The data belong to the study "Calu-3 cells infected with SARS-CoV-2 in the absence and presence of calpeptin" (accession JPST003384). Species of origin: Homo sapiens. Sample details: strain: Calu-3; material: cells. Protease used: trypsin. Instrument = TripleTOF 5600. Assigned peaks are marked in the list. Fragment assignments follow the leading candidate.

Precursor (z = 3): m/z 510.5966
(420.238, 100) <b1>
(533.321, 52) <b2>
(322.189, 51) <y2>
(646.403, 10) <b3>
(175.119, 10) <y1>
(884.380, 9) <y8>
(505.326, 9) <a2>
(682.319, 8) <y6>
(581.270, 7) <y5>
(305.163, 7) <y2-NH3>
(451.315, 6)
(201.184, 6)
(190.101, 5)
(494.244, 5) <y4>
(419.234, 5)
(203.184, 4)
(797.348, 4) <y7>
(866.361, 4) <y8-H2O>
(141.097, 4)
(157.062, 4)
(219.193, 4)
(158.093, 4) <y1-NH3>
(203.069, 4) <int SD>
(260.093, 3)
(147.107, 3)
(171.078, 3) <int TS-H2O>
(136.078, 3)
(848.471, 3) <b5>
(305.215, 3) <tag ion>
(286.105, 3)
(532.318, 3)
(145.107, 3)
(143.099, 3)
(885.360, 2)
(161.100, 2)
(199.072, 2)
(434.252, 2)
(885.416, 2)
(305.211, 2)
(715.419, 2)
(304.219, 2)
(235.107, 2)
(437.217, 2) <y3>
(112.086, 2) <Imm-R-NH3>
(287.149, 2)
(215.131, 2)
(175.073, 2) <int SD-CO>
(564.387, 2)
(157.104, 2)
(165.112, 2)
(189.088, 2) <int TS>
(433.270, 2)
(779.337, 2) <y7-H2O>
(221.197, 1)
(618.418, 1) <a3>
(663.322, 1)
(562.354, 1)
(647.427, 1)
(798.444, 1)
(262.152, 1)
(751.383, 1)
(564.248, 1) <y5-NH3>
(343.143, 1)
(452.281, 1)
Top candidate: [iTRAQ8plex]-DIISDTSGDFR, probability 99%
Chemical formula: C58[13C]7H104N17[15N]O24 | Error: +0.2 ppm | Backbone bonds with an ion: 10 of 10 | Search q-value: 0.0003 | Stretches of unproven order: none